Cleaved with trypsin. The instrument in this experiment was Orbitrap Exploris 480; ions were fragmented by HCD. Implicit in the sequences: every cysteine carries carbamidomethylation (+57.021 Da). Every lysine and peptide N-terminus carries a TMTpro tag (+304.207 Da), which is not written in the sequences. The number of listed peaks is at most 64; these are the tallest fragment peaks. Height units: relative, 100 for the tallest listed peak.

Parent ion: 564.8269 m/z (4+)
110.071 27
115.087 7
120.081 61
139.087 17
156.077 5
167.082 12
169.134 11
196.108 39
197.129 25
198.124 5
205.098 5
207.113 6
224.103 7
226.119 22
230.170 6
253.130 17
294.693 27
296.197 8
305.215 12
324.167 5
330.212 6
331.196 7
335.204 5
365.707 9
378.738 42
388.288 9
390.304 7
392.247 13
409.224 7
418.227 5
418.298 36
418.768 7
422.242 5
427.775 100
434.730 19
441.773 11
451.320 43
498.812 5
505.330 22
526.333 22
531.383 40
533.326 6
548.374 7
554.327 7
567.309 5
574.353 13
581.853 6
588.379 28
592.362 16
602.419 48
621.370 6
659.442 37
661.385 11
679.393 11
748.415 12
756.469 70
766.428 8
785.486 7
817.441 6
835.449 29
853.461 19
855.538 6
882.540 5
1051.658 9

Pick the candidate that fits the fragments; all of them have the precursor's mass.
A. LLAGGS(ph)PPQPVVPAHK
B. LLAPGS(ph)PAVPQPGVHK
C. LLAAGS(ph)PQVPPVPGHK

The peptide is LLAGGS(ph)PPQPVVPAHK (A). Matched ions (b and y): 13 for A, 6 for B and 6 for C.

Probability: 99%
Matched peaks: 756.469: y4, 602.419: b3, 451.320: y1, 378.738: y4(2+), 531.383: b2, 659.442: b4, 418.298: b1, 588.379: y2, 110.071: imm. H, 294.693: y2(2+), 197.129: int(PV), 226.119: int(PQ), 526.333: y7(2+), 305.215: cleaved tag, 169.134: int(PV-28), 1051.658: y7, 296.197: int(PVV), 390.304: a1, 785.486: b6-98, 855.538: y5, 581.853: y8-17(2+), 330.212: y3(2+), 882.540: b7-98, 198.124: int(PQ-28), 422.242: int(PQPV)